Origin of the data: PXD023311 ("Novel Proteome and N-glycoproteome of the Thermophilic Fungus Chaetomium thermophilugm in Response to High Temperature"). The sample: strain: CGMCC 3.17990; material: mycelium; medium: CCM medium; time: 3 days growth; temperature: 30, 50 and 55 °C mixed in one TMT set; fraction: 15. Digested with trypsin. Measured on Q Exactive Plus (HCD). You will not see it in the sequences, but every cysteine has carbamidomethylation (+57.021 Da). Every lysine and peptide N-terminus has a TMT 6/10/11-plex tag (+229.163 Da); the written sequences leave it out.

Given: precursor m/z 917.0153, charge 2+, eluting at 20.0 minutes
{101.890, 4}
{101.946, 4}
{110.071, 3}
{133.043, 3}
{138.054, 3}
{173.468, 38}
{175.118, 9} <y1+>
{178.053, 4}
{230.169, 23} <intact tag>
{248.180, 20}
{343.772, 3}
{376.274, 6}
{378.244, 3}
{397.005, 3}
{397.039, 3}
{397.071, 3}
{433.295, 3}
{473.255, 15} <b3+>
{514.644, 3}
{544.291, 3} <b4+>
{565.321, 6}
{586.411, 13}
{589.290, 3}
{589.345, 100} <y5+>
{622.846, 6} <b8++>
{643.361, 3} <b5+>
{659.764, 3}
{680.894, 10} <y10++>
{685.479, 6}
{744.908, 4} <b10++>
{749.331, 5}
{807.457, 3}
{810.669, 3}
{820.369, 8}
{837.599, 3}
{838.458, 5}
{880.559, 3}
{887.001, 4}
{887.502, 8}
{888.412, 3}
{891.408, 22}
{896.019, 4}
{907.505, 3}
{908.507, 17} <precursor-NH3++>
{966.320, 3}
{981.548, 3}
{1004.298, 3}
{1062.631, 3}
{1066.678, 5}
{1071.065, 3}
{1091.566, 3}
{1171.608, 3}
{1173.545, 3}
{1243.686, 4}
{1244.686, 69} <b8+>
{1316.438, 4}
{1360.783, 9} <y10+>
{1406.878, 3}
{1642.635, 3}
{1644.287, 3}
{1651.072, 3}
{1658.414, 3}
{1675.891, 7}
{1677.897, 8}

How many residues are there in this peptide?
Peptide length = 13 residues.

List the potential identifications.
GADAVEKDPFLGR
Match probability: 0.90

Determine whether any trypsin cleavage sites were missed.
1 (after K7).